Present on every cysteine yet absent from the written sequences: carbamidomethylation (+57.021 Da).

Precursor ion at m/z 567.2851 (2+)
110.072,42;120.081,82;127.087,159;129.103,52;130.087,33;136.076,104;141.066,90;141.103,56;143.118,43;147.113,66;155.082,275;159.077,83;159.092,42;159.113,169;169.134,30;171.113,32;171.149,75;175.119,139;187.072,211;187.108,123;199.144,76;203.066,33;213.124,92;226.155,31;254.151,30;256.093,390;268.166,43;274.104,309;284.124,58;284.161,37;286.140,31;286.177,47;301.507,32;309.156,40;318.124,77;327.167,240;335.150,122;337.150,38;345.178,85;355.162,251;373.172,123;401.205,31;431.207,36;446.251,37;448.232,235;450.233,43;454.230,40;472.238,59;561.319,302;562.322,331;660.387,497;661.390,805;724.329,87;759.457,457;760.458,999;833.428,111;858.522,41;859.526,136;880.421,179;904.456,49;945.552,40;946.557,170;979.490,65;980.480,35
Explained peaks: 155.082 b2, 880.421 y7, 127.087 a2, 724.329 y5, 120.081 immonium F, 147.113 y1, 979.490 y8, 129.103 y1-H2O, 159.092 immonium W, 130.087 y1-NH3, 226.155 a3, 254.151 b3
ID: GPVGVFEWDK
Conf.: 0.55
Alternatives: none close

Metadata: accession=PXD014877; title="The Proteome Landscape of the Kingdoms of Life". The sample: organism: Gallus gallus; fraction: high-pH fraction 7. The sample was digested using trypsin. Setup: Q Exactive, HCD.